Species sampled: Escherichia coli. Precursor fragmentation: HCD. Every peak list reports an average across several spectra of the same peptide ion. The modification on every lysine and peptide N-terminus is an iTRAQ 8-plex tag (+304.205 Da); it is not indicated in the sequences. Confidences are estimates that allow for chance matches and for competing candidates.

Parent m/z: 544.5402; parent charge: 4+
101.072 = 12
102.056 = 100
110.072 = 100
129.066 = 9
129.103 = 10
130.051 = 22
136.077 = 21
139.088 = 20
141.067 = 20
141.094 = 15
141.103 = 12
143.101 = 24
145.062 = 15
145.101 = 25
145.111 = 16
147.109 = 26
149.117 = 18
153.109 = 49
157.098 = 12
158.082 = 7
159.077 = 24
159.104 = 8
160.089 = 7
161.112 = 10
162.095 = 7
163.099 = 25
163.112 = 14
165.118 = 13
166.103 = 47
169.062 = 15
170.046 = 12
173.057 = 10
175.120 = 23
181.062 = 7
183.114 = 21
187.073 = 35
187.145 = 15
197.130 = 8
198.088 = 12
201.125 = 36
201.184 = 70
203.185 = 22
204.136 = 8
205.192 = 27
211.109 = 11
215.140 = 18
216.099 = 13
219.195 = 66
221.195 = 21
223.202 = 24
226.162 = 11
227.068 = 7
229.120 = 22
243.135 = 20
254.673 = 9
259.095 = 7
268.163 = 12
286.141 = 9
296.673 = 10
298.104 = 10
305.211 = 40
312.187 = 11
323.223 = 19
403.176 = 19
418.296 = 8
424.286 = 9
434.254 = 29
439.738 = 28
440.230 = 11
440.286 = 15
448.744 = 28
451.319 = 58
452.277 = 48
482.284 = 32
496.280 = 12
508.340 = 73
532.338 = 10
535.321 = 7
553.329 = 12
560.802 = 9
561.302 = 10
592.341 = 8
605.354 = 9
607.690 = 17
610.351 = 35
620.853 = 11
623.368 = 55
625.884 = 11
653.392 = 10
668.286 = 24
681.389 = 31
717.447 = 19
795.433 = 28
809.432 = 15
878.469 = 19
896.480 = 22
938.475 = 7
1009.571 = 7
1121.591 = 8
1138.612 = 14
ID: FTGANTLEVEGEN(+0.98)GK - 99%
Modified residues: deamidation on N13 | Formula: C80[13C]14H151N23[15N]2O33 | Matched intensity: 31% | Protein: Dihydrolipoyl dehydrogenase (lpdA, P0A9P0) | Residues: 119-133 | Organism: Escherichia coli | Stretches of unproven order: G11-E12
What each peak is: 451.32 [y1]; 226.16 [y1^2+]; 508.34 [y2]; 254.67 [y2^2+]; 623.37 [y3]; 312.19 [y3^2+]; 809.43 [y5]; 938.48 [y6]; 452.28 [b1]; 553.33 [b2]; 610.35 [b3]; 681.39 [b4]; 795.43 [b5]; 896.48 [b6]; 1009.57 [b7]; 1138.61 [b8]; 605.35 [y3-H2O]; 535.32 [b2-H2O]; 592.34 [b3-H2O]; 878.47 [b6-H2O]; 424.29 [a1]; 653.39 [a4]; 286.14 [internal VEG]; 102.06 [immonium E]; 305.21 [intact tag]